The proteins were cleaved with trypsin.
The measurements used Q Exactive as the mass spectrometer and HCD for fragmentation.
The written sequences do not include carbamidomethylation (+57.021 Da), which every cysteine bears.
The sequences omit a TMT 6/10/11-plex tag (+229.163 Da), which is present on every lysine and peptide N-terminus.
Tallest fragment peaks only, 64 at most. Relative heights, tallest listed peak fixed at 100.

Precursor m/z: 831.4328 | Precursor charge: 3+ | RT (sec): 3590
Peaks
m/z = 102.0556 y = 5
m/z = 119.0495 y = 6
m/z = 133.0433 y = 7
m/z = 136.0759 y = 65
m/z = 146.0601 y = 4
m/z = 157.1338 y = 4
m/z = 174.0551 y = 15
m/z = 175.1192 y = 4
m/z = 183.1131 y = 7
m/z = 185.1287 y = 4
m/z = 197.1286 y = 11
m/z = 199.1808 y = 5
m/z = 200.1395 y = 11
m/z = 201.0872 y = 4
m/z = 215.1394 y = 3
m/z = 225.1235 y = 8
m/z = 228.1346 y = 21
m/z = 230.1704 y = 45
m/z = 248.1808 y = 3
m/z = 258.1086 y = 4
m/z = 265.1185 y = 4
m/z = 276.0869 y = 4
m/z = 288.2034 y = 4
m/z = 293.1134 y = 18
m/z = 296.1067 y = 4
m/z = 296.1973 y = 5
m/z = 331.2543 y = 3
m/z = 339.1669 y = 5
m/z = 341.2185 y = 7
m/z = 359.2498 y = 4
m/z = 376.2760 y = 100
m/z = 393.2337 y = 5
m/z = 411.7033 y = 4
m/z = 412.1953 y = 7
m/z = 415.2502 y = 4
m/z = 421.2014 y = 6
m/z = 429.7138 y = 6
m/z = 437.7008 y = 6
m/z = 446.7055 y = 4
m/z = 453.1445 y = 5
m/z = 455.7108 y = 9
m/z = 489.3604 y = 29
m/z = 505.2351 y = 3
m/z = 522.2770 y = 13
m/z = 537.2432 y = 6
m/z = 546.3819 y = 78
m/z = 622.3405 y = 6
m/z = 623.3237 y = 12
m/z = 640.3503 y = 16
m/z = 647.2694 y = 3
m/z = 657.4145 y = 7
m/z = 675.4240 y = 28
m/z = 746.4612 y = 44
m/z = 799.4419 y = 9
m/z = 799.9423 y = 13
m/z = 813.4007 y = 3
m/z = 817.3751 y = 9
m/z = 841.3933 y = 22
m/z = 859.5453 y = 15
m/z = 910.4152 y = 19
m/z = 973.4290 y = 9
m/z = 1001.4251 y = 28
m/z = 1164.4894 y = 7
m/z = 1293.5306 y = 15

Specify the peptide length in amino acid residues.
The peptide is 16 residues long.

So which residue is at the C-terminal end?
Lysine, K.

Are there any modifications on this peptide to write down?
Yes (dioxidation on W4).

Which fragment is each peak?
y1 = 376.2760 | y3 = 546.3819 | immonium Y = 136.0759 | whole tag = 230.1704 | y5 = 746.4612 | y2 = 489.3604 | b5 = 1001.4251 | y4 = 675.4240 | b4 = 841.3933 | int LN = 228.1346 | int YE = 293.1134 | y6 = 859.5453 | b7 = 1293.5306 | b2 = 522.2770 | b3 = 623.3237 | int LN-CO = 200.1395 | a5 = 973.4290 | int LNL = 341.2185 | y4-H2O = 657.4145 | immonium C(cam) = 133.0433 | b6 = 1164.4894 | int CYE = 453.1445 | immonium E = 102.0556 | b1 = 393.2337 | int YE-CO = 265.1185 | int AEG = 258.1086 | int IA = 185.1287 | int IA-CO = 157.1338 | int AE = 201.0872 | y1-NH3 = 359.2498 | a4 = 813.4007

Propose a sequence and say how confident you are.
YETW[Dioxidation]CYELNLIAEGLK (90%)

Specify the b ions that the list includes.
b1, b2, b3, b4, b5, b6 and b7.

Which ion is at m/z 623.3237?
The ion at m/z 623.3237 is b3, corresponding to the first 3 residues (YET), charge 1+.

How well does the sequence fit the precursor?
Expected m/z 831.4310; deviation +2.2 ppm.